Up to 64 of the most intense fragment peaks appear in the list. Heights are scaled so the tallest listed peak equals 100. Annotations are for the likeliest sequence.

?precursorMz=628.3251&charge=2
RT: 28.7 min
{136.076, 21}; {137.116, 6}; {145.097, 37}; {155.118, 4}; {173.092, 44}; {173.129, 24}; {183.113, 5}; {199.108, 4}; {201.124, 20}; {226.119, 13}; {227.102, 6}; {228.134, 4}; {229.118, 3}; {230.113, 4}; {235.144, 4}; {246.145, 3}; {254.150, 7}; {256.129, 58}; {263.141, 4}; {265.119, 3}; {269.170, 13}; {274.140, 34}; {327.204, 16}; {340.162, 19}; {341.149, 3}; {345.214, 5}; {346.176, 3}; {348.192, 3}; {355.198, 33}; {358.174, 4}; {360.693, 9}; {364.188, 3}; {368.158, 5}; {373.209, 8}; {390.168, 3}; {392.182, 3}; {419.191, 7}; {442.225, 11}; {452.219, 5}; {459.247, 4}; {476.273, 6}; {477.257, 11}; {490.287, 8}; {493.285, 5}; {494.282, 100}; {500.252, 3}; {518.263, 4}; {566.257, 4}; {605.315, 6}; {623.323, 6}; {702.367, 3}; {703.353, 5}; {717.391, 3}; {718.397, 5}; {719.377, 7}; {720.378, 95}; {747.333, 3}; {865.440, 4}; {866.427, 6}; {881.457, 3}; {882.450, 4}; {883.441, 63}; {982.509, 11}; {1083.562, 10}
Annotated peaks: 269.170 is y2, 494.282 is y4, 623.323 is y5, 720.378 is y6, 360.693 is y6++, 883.441 is y7, 442.225 is y7++, 982.509 is y8, 1083.562 is y9, 173.092 is b2, 274.140 is b3, 373.209 is b4, 137.116 is y1-H2O, 476.273 is y4-H2O, 477.257 is y4-NH3, 605.315 is y5-H2O, 702.367 is y6-H2O, 703.353 is y6-NH3, 256.129 is b3-H2O, 355.198 is b4-H2O, 518.263 is b5-H2O, 145.097 is a2, 246.145 is a3, 345.214 is a4, 173.129 is int. TV-CO, 183.113 is int. TV-H2O, 199.108 is int. PE-CO, 201.124 is int. TV, 226.119 is int. PQ, 227.102 is int. PE, 235.144 is int. VY-CO, 263.141 is int. VY, 340.162 is int. PQN, 346.176 is int. TVY-H2O, 364.188 is int. TVY, 390.168 is int. YPE, 566.257 is int. PEPQN, 136.076 is Imm-Y
Possible identities:
1. TATVYPEPQNK(+8): 99%
Modified residues: a heavy SILAC label on K11
Explained intensity: 85%
Residues the ladder does not order: T1-A2, P8-Q9, N10-K11

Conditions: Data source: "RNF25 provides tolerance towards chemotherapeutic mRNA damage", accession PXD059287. Species: Homo sapiens. SILAC HAP1 lysates (RIPA, 500 mM NaCl, sonication) pooled 1:1:1, acetone precipitated, trypsin digested; diGly antibody or TiO2 enrichment, SCX fractionation, StageTips; nanoLC C18 55 cm, DDA top15 HCD on Orbitrap. The sample: strain: HAP1; material: cells; dose: 5 µM; time: 4 hours; extract: diGly (ubiquitin remnant) peptide enrichment. Cleavage enzyme: trypsin. The spectra come from Q Exactive Plus, and fragmentation was by HCD.